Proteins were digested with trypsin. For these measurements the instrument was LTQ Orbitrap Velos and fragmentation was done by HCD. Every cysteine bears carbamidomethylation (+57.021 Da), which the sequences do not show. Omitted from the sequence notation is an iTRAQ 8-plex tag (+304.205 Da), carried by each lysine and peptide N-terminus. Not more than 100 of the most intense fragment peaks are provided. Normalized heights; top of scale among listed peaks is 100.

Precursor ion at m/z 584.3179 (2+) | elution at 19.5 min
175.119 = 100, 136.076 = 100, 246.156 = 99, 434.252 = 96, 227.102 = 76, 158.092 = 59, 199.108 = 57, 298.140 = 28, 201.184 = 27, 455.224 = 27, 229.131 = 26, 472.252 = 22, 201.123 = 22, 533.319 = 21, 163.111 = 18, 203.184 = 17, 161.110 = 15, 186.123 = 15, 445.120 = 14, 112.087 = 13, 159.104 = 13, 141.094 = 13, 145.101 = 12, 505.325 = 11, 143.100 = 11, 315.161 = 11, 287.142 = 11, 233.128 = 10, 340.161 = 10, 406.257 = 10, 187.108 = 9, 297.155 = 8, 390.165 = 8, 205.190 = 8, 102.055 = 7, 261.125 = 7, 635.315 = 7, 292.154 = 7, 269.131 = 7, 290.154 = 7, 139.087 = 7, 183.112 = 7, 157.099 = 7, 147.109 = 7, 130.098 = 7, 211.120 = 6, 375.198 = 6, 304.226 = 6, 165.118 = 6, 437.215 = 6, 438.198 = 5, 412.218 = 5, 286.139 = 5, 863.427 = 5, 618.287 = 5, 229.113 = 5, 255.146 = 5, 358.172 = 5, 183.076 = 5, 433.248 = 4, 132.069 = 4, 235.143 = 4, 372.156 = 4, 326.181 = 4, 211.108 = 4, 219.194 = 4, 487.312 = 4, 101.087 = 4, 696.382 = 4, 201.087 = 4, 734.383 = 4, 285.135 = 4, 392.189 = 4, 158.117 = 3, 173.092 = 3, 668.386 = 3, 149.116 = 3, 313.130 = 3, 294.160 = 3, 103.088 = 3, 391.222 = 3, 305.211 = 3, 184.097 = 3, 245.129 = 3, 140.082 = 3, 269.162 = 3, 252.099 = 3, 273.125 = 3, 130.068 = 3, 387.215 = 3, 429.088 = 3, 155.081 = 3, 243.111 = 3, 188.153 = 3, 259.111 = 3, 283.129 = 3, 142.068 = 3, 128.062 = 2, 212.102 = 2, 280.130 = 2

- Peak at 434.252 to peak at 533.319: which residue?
  The separation is 99.067, consistent with valine (V) at residue mass 99.068.

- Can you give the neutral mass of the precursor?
  1166.621 Da, found by subtracting 1.00728 from the m/z and multiplying the difference by 2.

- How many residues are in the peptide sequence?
  Length: 7 residues.

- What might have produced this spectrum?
  EVYPEAR (secure, 99%)

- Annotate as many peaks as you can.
  102.055 (imm E) | 112.087 (imm R-NH3) | 136.076 (imm Y) | 158.092 (y1-NH3) | 173.092 (EA-CO internal) | 175.119 (y1) | 183.076 (EA-H2O internal) | 199.108 (PE-CO internal) | 201.087 (EA internal) | 227.102 (PE internal) | 229.131 (y2-NH3) | 233.128 (YP-CO internal) | 246.156 (y2) | 261.125 (YP internal) | 280.130 (PEA-H2O internal) | 298.140 (PEA internal) | 305.211 (intact tag) | 358.172 (y3-NH3) | 372.156 (YPE-H2O internal) | 375.198 (y3) | 390.165 (YPE internal) | 406.257 (a1) | 434.252 (b1) | 455.224 (y4-NH3) | 472.252 (y4) | 505.325 (a2) | 533.319 (b2) | 618.287 (y5-NH3) | 635.315 (y5) | 668.386 (a3) | 696.382 (b3) | 734.383 (y6)

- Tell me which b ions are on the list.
  b1, b2 and b3.

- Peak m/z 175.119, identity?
  m/z 175.119 is labelled y1, which refers to the last residue (R), charge 1+.